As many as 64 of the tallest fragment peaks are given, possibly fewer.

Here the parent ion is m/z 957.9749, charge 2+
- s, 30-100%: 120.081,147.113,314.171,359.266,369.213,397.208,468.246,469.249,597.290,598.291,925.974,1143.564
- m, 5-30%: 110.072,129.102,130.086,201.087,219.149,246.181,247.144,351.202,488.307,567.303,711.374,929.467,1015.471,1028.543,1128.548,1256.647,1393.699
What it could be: {"VFM(ox)QHIDVLENSLGFK and a sodium ion in place of a proton (+21.982 Da), position not fixed by the fragments": "highly likely"}
Neutral mass: 1913.935 Da
Matched peaks: 110.072 imm(H), 120.081 imm(F), 129.102 y1-H2O, 130.086 y1-NH3, 147.113 y1, 219.149 a2, 247.144 b2, 351.202 y3, 925.974 p-CH4SO²⁺, 929.467 y8, 1028.543 y9, 1143.564 y10, 1256.647 y11, 1393.699 y12

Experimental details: Taxonomy: Rattus norvegicus. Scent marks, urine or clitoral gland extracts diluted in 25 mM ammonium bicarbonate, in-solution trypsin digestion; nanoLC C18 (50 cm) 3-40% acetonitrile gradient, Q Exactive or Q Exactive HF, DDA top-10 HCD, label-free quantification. Recorded for this sample: method: nanoLC-MS/MS, data-dependent acquisition, label-free. Proteins were subjected to digestion with trypsin.